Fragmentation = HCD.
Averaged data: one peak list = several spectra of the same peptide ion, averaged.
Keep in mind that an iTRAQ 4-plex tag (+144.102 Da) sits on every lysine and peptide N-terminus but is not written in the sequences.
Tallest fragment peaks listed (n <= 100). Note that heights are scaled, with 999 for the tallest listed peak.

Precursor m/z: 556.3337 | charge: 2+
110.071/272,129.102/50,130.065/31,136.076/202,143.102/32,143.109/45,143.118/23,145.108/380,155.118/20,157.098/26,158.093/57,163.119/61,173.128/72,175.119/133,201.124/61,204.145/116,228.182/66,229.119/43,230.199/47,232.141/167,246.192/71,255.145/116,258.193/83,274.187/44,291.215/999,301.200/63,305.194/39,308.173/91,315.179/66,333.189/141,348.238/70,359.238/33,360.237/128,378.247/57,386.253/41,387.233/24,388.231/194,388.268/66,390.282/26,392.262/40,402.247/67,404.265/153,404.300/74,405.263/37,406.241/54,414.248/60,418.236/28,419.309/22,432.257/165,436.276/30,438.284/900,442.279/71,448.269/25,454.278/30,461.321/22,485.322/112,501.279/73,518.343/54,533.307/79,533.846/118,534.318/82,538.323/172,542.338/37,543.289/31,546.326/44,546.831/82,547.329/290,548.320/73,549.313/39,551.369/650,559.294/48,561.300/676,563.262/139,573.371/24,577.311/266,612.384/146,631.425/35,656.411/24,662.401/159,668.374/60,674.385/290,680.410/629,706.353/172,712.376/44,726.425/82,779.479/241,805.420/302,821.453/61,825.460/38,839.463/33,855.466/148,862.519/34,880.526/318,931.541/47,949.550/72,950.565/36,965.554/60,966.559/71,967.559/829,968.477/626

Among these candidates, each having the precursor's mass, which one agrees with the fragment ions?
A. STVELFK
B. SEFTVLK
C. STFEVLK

A. b and y ion matches: 12 for A, 5 for B and 7 for C.

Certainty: 99%
Peaks accounted for:
| m/z | ion |
|---|---|
| 291.215 | y1 |
| 438.284 | y2 |
| 561.300 | b4 |
| 551.369 | y3 |
| 680.410 | y4 |
| 145.108 | cleaved tag |
| 880.526 | y6 |
| 547.329 | parent-H2O^2 |
| 674.385 | b5 |
| 779.479 | y5 |
| 232.141 | b1 |
| 432.257 | b3 |
| 662.401 | y4-H2O |
| 404.265 | a3 |
| 333.189 | b2 |
| 204.145 | a1 |
| 533.307 | a4 |
| 173.128 | internal TV-CO |
| 315.179 | b2-H2O |
| 821.453 | b6 |
| 201.124 | internal TV |
| 414.248 | b3-H2O |
| 274.187 | y1-NH3 |
| 229.119 | internal VE |
| 305.194 | a2 |
| 405.263 | a3 M+1 |
| 862.519 | y6-H2O |
| 543.289 | b4-H2O |